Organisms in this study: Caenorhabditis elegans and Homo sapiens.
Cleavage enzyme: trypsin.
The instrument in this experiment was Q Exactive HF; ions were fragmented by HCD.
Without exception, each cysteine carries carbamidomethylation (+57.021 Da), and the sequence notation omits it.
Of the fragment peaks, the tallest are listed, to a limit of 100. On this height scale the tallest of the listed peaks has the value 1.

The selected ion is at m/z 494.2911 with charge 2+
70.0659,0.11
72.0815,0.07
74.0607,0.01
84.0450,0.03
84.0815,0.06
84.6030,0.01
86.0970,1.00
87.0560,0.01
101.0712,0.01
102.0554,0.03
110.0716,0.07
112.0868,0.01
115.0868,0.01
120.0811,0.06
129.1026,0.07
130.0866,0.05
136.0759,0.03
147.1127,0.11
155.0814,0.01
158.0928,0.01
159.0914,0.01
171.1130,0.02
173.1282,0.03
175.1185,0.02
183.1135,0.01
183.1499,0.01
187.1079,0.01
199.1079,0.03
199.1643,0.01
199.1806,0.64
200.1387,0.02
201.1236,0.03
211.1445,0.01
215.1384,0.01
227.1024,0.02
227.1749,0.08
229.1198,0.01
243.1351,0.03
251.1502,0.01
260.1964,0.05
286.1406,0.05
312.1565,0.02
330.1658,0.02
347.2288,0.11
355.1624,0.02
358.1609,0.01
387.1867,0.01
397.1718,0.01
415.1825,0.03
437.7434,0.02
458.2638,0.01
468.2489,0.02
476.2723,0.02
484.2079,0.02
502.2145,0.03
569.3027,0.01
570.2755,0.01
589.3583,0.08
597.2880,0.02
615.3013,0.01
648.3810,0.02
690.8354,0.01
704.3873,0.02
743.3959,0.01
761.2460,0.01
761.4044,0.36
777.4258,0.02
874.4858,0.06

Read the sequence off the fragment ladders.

Precursor at m/z 494.2911 and 2+, hence neutral mass 986.568 Da.

Series: y; read from: C-terminus; start: water plus a proton (19.018):
y1 147.1127: +128.0949 = K
y2 260.1964: +113.0837 = L/I
y3 347.2288: +87.0324 = S
y4 476.2723: +129.0435 = E
y5 589.3583: +113.0860 = L/I
y6 704.3873: +115.0290 = D
y7 761.4044: +57.0171 = G
y8 874.4858: +113.0814 = L/I
How far from the last y ion to MH+? 113.09 = L/I

The match is the peptide LIGDLESLK. Its calculated mass is 986.565 Da. These steps cannot tell L from I.

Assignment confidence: 99%
Peak annotations: {"immonium E-H2O": 84.0450, "immonium K-NH3": 84.0815, "immonium L/I": 86.0970, "immonium E": 102.0554, "y1-H2O": 129.1026, "y1-NH3": 130.0866, "y1": 147.1127, "internal-IG": 171.1130, "internal-SL-CO": 173.1282, "internal-SL-H2O": 183.1135, "a2": 199.1806, "internal-SL": 201.1236, "internal-LE-CO": 215.1384, "b2": 227.1749, "internal-DL": 229.1198, "internal-LE": 243.1351, "y2": 260.1964, "internal-IGD": 286.1406, "internal-LES-H2O": 312.1565, "internal-LES": 330.1658, "y3": 347.2288, "internal-DLE": 358.1609, "internal-GDLE": 415.1825, "y8 2+": 437.7434, "y4-H2O": 458.2638, "y4": 476.2723, "y5": 589.3583, "y6": 704.3873, "y7-H2O": 743.3959, "y7": 761.4044, "y8": 874.4858}